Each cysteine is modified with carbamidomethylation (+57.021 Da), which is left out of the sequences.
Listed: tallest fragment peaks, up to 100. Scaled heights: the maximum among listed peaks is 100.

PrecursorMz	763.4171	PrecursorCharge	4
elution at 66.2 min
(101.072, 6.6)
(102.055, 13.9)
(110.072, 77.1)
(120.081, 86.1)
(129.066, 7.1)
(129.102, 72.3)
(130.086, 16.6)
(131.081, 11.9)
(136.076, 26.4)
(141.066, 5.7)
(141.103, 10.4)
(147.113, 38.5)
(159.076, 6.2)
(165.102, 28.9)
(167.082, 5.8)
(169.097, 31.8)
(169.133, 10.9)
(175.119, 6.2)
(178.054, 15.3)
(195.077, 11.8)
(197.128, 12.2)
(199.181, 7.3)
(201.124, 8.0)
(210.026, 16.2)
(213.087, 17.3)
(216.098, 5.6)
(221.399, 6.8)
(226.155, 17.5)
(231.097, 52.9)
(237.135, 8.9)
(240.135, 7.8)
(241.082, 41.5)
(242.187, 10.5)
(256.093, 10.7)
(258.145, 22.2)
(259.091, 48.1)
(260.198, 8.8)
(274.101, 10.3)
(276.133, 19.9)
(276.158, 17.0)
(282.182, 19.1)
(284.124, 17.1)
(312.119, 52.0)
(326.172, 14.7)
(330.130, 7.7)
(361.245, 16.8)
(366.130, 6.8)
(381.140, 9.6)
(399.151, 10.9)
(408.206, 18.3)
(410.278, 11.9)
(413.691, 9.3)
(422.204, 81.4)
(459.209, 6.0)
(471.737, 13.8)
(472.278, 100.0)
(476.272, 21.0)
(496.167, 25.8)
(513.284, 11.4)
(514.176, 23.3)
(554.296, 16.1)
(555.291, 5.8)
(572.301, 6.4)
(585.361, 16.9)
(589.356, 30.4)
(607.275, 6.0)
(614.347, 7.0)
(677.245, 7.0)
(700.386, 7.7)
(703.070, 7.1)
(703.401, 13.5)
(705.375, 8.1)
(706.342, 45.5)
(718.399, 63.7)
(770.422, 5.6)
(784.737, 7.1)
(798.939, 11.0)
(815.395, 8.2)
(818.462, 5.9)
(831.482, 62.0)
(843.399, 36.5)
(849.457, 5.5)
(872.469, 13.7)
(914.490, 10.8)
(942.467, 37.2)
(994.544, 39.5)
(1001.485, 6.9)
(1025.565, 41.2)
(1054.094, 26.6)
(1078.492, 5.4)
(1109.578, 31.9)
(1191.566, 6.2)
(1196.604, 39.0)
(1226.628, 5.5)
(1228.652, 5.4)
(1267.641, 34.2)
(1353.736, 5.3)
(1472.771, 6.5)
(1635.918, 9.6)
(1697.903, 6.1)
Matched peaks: 147.113 (y1 +K) | 260.198 (y2 +I) | 361.245 (y3 +T) | 476.272 (y4 +D) | 589.356 (y5 +L) | 718.399 (y6 +E) | 831.482 (y7 +L) | 994.544 (y8 +Y) | 1109.578 (y9 +D) | 555.291 (y9²⁺) | 1196.604 (y10 +S) | 1267.641 (y11 +A) | 129.102 (y1-H2O) | 130.086 (y1-NH3) | 242.187 (y2-H2O) | 700.386 (y6-H2O) | 256.093 (b3-NH3) | 312.119 (internal EEA-H2O) | 330.130 (internal EEA) | 366.130 (internal SDY) | 459.209 (internal ELDT) | 102.055 (imm. E) | 136.076 (imm. Y)
Assignment: GNTLGRGTTITLVLKEEASDYLELDTIK
Confidence: 90%
Mods: none
Formula: C133H224N34O47
Monoisotopic mass: 3049.6183 Da
Precursor error: +6.9 ppm
Explained intensity: 31%
Protein match: Endoplasmin (HSP90B1, P14625)
Position in protein: 238-265
Organism: Homo sapiens
Neutral mass: 3049.639 Da
Order not fixed by the main ion series: G1-E17

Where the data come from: The biological source of the sample is Homo sapiens. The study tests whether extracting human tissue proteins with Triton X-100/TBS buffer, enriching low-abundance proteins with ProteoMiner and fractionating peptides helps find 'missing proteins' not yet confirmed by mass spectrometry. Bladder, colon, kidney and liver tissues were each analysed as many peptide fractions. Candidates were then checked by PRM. Sample conditions: material: colon tissue; method: LC-MS/MS, Q Exactive HF. Digestion: trypsin. Precursors were fragmented using HCD.